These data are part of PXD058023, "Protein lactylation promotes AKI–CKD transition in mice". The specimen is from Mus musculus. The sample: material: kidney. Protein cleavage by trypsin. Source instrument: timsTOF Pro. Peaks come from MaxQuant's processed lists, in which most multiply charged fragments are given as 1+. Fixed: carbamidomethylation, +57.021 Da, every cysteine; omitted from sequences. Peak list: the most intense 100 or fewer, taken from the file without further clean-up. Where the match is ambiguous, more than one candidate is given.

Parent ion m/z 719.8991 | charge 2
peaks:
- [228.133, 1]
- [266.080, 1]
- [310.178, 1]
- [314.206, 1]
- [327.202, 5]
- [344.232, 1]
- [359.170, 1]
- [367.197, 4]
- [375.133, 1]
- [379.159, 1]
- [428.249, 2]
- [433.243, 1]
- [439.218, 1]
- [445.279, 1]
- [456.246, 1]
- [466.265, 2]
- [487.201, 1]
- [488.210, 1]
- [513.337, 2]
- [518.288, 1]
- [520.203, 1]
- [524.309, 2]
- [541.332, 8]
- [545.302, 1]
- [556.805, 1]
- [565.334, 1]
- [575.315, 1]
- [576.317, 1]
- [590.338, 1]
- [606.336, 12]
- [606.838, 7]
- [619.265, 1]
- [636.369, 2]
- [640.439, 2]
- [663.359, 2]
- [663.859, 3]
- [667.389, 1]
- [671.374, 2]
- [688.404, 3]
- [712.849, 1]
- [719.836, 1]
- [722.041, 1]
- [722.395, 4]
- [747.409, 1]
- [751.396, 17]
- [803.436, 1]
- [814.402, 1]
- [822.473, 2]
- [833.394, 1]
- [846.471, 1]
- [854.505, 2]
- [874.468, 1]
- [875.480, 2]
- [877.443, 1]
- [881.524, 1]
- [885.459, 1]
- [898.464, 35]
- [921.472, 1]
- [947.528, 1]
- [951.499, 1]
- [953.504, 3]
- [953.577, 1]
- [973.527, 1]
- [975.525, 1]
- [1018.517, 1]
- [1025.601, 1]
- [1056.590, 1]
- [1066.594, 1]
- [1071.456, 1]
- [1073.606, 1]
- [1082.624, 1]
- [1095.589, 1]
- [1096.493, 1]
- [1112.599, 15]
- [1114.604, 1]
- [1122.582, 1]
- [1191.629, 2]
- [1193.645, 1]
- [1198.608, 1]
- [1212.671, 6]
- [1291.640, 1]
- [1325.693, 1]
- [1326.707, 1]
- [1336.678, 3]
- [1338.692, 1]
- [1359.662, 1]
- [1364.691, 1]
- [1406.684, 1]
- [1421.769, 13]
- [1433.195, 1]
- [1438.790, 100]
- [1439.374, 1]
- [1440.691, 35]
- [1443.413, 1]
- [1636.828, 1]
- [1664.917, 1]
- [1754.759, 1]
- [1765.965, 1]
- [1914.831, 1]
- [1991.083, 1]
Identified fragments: y(2) +YK 310.178, y(3) +G 367.197, y(4) +V 466.265, y(5) +V 565.334, y(6) +A 636.369, y(7) +D 751.396, y(8) +F 898.464, y(9) +K[+86.0368] 1112.599, y(9)^2 556.805, y(10)^2 +V 606.336, y(11)^2 +N 663.359, b(2) +IN 228.133, b(3) +V 327.202, b(4) +K[+86.0368] 541.332, b(5) +F 688.404, b(6) +D 803.436, b(7) +A 874.468, b(8) +V 973.527, y(10)-H2O 1193.645, b(4)-NH3 524.309, b(5)-NH3 671.374, a(4) 513.337, a(7) 846.471, precursor 1438.790, internal NVK[+86.0368] 428.249, internal NVK[+86.0368]F 575.315, y(10)^2+i 606.838, y(11)^2+i 663.859
Match: INVK[+86.0368]FDAVVGYK (probable, 90%)
PTMs: hydroxyisobutyrylation on K4; Formula: C68H107N15O19; Calculated monoisotopic mass: 1437.7868 Da; Mass error: -2.2 ppm; Cleavages seen: 10 of 11; Protein's organism: Mus musculus; Observed mass: 1437.784 Da